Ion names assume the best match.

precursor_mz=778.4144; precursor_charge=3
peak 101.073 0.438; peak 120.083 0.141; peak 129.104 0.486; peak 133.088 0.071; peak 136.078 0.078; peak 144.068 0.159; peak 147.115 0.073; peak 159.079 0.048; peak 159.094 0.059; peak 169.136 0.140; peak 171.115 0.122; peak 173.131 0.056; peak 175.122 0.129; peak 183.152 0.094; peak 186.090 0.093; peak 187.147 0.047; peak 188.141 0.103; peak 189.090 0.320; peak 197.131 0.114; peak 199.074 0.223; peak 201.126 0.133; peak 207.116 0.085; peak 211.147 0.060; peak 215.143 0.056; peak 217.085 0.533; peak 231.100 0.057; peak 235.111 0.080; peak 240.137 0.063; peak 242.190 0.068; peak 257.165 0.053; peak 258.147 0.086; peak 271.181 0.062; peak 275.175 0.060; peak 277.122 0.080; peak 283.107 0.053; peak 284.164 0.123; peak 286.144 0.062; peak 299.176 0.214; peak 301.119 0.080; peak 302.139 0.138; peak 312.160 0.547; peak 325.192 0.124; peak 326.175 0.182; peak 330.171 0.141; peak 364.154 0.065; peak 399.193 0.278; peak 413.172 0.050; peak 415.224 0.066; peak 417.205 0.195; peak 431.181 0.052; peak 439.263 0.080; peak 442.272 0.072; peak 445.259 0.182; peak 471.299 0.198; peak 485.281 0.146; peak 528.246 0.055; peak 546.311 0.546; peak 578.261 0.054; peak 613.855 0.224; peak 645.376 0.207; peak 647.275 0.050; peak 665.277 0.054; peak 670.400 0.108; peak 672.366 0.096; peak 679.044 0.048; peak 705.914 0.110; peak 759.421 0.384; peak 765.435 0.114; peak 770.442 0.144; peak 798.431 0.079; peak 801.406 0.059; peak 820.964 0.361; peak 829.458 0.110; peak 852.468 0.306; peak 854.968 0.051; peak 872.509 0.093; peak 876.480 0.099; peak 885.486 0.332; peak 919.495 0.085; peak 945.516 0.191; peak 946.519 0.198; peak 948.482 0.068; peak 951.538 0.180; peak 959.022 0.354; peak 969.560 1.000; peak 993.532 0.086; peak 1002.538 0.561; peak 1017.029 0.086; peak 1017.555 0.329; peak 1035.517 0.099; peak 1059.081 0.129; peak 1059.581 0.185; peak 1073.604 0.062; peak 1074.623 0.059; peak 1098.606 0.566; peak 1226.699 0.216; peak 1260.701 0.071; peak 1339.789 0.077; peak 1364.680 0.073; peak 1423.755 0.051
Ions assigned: imm F (120.083); int. TG (159.079); int. LS-CO (173.131); y1 (175.122); int. PL-CO (183.152); int. TL-CO (187.147); a2 (189.090); int. TL-H2O (197.131); b2-H2O (199.074); int. LS (201.126); int. SF-CO (207.116); int. PL (211.147); int. TL (215.143); b2 (217.085); int. ET (231.100); int. SF (235.111); int. KE-H2O (240.137); int. LK (242.190); y2-NH3 (257.165); int. KE (258.147); int. FE (277.122); int. TEA (302.139); b3-H2O (312.160); int. PLN (325.192); b3 (330.171); int. SFE (364.154); b4-H2O (399.193); int. TEAL (415.224); b4 (417.205); int. ETEA (431.181); int. EALK (442.272); y4 (445.259); y9²⁺ (485.281); y5 (546.311); y11²⁺ (613.855); y6 (645.376); y12²⁺ (670.400); y13²⁺ (705.914); y7 (759.421); y14²⁺ (770.442); y15²⁺ (820.964); y8 (872.509); y16-H2O²⁺ (876.480); y16²⁺ (885.486); y17²⁺ (959.022); y9 (969.560); y18-H2O²⁺ (993.532); y18²⁺ (1002.538); y19²⁺ (1059.081); y19²⁺ 13C (1059.581); y10 (1098.606); y11 (1226.699); y12 (1339.789); b12 (1364.680)
ID: DTLSFETEALKEPLNVTGNVR 0.99
Modifications: none; Matched intensity: 65%; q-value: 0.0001; Neutral mass: 2332.221 Da; Residues the ladder does not order: D1-T2, G18-V20

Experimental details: Sample conditions: material: bacterial cells; medium: meat simulation medium; time: exponential growth phase. The protein sample was treated with trypsin for digestion. Data were collected with HCD fragmentation on Q Exactive HF-X.